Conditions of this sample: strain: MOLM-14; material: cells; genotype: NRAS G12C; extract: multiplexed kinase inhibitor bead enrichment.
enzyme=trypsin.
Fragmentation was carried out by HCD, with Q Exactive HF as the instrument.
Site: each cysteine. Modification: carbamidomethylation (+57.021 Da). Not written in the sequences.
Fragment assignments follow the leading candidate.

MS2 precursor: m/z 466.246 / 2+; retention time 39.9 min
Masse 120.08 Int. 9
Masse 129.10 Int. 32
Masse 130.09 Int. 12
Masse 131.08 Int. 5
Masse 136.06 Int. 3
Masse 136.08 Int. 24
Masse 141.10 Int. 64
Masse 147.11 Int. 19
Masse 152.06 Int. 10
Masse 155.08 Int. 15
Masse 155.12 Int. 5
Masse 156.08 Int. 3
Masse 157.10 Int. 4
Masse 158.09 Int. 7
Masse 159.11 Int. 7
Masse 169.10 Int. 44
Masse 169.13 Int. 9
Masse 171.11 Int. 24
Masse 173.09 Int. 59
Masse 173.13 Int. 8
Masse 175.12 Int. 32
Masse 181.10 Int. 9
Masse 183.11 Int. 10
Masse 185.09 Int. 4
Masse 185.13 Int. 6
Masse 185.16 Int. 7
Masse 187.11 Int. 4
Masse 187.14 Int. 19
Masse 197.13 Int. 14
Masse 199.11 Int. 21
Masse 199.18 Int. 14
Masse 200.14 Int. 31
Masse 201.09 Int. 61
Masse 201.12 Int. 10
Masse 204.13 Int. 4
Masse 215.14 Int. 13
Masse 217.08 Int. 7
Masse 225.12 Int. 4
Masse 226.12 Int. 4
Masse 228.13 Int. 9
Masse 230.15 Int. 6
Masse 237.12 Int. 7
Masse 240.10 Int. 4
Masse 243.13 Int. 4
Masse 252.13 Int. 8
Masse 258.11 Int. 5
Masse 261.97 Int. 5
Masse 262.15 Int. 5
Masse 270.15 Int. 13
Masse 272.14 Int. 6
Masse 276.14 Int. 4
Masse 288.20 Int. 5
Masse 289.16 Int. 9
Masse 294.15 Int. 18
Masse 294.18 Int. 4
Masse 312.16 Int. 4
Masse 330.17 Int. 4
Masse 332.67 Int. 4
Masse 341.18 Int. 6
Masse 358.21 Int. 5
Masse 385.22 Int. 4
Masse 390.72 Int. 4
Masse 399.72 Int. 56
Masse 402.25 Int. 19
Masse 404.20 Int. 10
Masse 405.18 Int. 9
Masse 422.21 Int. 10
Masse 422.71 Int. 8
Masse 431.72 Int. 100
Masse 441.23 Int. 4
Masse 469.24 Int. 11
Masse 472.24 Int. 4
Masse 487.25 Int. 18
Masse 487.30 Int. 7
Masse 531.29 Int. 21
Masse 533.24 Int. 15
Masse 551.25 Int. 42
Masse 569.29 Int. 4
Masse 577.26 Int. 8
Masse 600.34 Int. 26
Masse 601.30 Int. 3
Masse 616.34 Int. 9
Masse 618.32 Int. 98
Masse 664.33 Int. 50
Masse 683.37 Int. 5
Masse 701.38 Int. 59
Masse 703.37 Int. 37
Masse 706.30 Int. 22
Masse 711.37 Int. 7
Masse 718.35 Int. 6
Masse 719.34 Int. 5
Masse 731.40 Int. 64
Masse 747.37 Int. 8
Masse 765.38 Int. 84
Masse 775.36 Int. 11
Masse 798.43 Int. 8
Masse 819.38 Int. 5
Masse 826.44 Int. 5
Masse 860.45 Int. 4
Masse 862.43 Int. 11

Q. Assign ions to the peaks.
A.
175.12 → y1 +R
289.16 → y2 +N
402.25 → y3 +L
531.29 → y4 +E
618.32 → y5 +S
731.40 → y6 +I
860.45 → y7 +E
201.09 → b2 +AE
158.09 → y1-NH3
272.14 → y2-NH3
385.22 → y3-NH3
173.09 → a2
312.16 → EIS-H2O internal
330.17 → EIS internal

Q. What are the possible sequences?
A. AEISELNR
Confidence: very high, 99%
Another precursor seems to contribute: APTIEQM[+15.9949]K (2+, m/z 467.24): y1 147.11, b2 169.10, b3 270.15, y2 294.15, y3 422.21, y4 551.25, y5 664.33, y6 765.38, y7 862.43